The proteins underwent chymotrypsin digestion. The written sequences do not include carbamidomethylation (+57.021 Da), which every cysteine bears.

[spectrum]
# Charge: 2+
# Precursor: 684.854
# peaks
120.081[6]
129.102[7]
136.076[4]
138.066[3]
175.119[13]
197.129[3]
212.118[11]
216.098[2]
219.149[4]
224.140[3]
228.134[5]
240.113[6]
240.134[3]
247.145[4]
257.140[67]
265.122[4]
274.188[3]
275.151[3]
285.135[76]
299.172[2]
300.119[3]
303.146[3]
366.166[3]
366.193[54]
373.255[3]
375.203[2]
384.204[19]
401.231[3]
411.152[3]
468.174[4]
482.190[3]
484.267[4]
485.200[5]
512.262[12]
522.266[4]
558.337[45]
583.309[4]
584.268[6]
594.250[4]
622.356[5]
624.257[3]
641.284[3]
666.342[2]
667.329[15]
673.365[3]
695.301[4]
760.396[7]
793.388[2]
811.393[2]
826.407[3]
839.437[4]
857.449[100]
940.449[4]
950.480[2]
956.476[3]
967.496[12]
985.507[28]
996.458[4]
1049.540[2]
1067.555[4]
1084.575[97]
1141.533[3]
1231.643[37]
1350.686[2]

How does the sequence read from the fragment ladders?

With m/z 684.854 and charge 2+, the precursor has a neutral mass of 1367.693 Da.

Reading the y ions from the C-terminus, with water plus a proton (19.018) as the start:
y1 175.119: +156.101 = R
y2 274.188: +99.069 = V
y3 373.255: +99.067 = V
y5 558.337: +185.082 = a gap consistent with A + N, or G + Q
y6 673.365: +115.028 = D
y7 760.396: +87.031 = S
y8 857.449: +97.053 = P
y9 985.507: +128.058 = Q
y10 1084.575: +99.068 = V
y11 1231.643: +147.068 = F
Delta mass, final y ion to intact peptide (MH+): 137.06 = H

Reading from the N-terminal end, the b series starts at a proton (1.007):
b2 285.135: +284.128 = a gap consistent with F + H
b3 384.204: +99.069 = V
b4 512.262: +128.058 = Q
b? 996.458: +484.196 = a gap of unknown composition
Gap between the last b ion and the whole peptide (MH+, less water): 354.23 = a gap of unknown composition

These steps get as far as HFVQPSD<gap 185.082>VVR, leaving the gaps open.

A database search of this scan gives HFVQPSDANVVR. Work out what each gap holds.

AN weighs 185.080, for the gap of 185.082.
Calculated mass 1367.695 Da; observed 1367.693 Da.

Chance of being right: 99%
Annotation: 175.119 y1 +R; 274.188 y2 +V; 373.255 y3 +V; 558.337 y5 +AN; 673.365 y6 +D; 760.396 y7 +S; 857.449 y8 +P; 985.507 y9 +Q; 1084.575 y10 +V; 1231.643 y11 +F; 285.135 b2 +HF; 384.204 b3 +V; 512.262 b4 +Q; 996.458 b9; 839.437 y8-H2O; 967.496 y9-H2O; 1067.555 y10-NH3; 366.193 b3-H2O; 257.140 a2; 484.267 a4; 219.149 int FV-CO; 228.134 int VQ; 247.145 int FV; 300.119 int PSD; 375.203 int FVQ; 485.200 int PSDAN; 584.268 int PSDANV; 120.081 immonium F